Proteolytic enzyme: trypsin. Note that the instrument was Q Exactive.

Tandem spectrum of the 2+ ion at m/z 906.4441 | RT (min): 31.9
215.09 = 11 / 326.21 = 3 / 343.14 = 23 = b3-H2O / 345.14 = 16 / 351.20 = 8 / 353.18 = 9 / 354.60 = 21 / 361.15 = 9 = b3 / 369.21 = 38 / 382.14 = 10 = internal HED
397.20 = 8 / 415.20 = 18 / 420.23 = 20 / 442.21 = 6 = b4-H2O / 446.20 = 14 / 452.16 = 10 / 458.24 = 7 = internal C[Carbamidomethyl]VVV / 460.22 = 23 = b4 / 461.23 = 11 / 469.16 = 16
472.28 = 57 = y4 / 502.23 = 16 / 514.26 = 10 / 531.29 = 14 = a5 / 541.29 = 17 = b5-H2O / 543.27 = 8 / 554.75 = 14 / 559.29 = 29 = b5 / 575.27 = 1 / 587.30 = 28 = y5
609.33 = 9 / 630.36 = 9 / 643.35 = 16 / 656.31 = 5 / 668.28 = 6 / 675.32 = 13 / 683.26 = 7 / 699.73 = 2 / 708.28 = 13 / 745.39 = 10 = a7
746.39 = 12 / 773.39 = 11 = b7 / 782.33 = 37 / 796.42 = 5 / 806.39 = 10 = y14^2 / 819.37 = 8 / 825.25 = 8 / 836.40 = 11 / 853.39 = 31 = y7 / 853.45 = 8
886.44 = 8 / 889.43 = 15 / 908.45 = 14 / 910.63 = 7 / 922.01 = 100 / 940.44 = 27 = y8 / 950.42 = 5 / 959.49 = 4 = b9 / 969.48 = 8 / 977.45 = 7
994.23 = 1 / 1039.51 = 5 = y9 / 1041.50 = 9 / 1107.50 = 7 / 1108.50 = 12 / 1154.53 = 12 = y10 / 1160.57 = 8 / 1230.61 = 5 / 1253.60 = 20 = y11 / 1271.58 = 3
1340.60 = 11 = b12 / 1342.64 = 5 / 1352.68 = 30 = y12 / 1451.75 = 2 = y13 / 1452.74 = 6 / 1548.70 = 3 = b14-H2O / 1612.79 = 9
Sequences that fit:
#1 VTC[Carbamidomethyl]VVVDVSHEDPEVK (very strong, 99%)
Mods: carbamidomethylation on C3 | Molecular formula: C77H126N20O28S | Precursor error: -1.9 ppm | Explained intensity: 38% | Specificity: one end was not made by the enzyme | Order not fixed by the main ion series: V1-T2, H10-E11, P13-K16